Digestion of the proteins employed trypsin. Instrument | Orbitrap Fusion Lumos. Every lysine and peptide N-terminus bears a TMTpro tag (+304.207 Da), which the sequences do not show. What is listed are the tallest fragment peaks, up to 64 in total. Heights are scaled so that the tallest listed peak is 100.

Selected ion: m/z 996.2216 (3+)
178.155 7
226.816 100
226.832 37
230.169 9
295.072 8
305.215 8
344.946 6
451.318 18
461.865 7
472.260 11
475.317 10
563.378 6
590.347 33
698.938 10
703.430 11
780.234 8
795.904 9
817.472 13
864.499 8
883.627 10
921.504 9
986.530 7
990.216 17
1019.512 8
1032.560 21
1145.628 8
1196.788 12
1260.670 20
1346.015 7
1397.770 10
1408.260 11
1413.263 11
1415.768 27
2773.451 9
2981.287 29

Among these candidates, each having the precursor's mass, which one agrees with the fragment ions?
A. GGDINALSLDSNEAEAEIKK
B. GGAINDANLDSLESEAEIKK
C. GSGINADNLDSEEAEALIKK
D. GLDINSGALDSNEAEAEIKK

D

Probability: 0.99
Peaks accounted for: y1 = 451.318; y2 = 883.627; y4^2 = 563.378; y5 = 1196.788; y7^2 = 698.938; y11^2 = 921.504; b2 = 475.317; b3 = 590.347; b4 = 703.430; b5 = 817.472; b8 = 1032.560; b9 = 1145.628; b10 = 1260.670; precursor-H2O^3 = 990.216; tag ion = 305.215